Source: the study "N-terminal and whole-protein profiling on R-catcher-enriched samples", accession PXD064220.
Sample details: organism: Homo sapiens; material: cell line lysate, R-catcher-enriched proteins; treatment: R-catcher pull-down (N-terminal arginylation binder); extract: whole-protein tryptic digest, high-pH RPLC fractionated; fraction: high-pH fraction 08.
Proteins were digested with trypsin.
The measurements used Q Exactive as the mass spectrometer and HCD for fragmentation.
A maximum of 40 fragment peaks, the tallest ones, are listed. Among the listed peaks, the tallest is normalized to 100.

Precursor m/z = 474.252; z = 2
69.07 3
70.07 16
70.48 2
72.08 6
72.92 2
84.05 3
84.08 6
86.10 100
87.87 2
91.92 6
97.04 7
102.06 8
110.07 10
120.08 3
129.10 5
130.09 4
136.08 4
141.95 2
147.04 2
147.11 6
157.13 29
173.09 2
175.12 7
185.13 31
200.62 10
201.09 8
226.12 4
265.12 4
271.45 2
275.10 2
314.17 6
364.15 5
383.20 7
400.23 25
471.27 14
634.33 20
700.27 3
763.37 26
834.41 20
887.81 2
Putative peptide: IAEYAPGAR
Posterior probability: 99%
Other contenders: -
Mods: none
Monoisotopic mass: 946.4872 Da
Explained intensity: 81%
Backbone bonds with an ion: 6 of 8
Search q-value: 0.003
Precursor neutral mass: 946.489 Da
Residues whose order the peaks leave open: P6-A8
Fragment matches:
m/z 70.07: imm. P
m/z 84.05: imm. E-H2O
m/z 86.10: imm. L/I
m/z 102.06: imm. E
m/z 136.08: imm. Y
m/z 157.13: a_2+
m/z 173.09: int AE-CO
m/z 175.12: y_1+
m/z 185.13: b_2+
m/z 200.62: y_4++
m/z 201.09: int AE
m/z 226.12: int APG
m/z 314.17: b_3+
m/z 364.15: int AEY
m/z 383.20: y_4-NH3+
m/z 400.23: y_4+
m/z 471.27: y_5+
m/z 634.33: y_6+
m/z 763.37: y_7+
m/z 834.41: y_8+